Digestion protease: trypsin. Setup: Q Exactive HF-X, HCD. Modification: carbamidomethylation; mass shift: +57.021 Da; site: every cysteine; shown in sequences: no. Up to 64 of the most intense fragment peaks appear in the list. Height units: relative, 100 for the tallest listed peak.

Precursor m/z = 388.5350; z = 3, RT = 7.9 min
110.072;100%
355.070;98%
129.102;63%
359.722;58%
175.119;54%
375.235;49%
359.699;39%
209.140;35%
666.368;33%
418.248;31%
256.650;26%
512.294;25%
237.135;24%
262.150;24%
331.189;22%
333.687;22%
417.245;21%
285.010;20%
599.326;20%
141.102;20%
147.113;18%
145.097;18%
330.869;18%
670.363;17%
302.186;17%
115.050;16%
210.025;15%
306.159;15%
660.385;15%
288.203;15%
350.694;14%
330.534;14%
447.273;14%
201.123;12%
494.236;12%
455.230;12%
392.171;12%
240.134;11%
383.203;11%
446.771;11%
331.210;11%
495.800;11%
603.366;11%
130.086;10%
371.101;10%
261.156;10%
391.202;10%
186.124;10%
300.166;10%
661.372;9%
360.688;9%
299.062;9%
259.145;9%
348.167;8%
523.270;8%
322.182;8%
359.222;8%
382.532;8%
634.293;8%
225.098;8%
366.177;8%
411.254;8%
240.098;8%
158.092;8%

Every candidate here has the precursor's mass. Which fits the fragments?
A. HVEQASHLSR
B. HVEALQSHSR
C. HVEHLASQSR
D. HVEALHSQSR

A

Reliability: very high, 99%
Labelled peaks: 175.119 [y1], 262.150 [y2], 375.235 [y3], 512.294 [y4], 256.650 [y4^2], 599.326 [y5], 300.166 [y5^2], 670.363 [y6], 237.135 [b2], 366.177 [b3], 494.236 [b4], 158.092 [y1-NH3], 391.202 [y7-NH3^2], 455.230 [y8-H2O^2], 348.167 [b3-H2O], 634.293 [b6-H2O], 209.140 [a2], 382.532 [parent-H2O^3], 110.072 [imm. H]